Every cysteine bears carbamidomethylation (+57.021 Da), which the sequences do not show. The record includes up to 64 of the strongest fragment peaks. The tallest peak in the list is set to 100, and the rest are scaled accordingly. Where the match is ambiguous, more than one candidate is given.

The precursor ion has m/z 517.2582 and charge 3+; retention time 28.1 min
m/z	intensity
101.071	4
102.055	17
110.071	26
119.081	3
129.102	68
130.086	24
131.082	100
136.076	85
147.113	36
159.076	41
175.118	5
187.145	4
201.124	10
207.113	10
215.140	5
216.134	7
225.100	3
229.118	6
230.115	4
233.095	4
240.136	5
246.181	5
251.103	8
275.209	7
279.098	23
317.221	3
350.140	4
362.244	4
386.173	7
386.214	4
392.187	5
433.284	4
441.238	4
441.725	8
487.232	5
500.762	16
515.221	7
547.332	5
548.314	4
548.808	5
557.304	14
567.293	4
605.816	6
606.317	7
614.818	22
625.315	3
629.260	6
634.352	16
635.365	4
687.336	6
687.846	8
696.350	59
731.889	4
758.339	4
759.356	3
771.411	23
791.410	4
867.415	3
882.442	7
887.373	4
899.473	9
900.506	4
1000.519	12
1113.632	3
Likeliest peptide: SAYDLTQHSNASKK (confidence 0.99)
Molecular formula: C65H104N20O24
Calculated mass: 1548.7532 Da
Explained intensity: 80%
Precursor neutral mass: 1548.753 Da
Residues whose order the peaks leave open: S1-A2, S9-A11
Labelled peaks:
101.07  immonium Q
110.07  immonium H
129.10  y1-H2O
130.09  y1-NH3
131.08  a2
136.08  immonium Y
147.11  y1
159.08  b2
187.15  int(LT-CO)
201.12  int(DL-CO)
215.14  int(LT)
216.13  int(SK)
225.10  int(HS)
229.12  int(DL)
230.12  int(TQ)
251.10  int(YD-CO)
275.21  y2
279.10  int(YD)
362.24  y3
441.24  y8-H2O 2+
441.73  y8-NH3 2+
500.76  y9 2+
557.30  y10 2+
605.82  y11-H2O 2+
606.32  y11-H2O 2+ M+1
614.82  y11 2+
634.35  y6
696.35  y12 2+
771.41  y7
882.44  y8-NH3
899.47  y8
1000.52  y9

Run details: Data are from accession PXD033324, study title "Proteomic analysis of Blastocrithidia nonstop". Conditions of this sample: organism: Blastocrithidia nonstop; strain: p57; material: cells; extract: tryptic peptides (FASP). Proteins were digested with trypsin. Recorded with HCD fragmentation (instrument: LTQ Orbitrap Elite).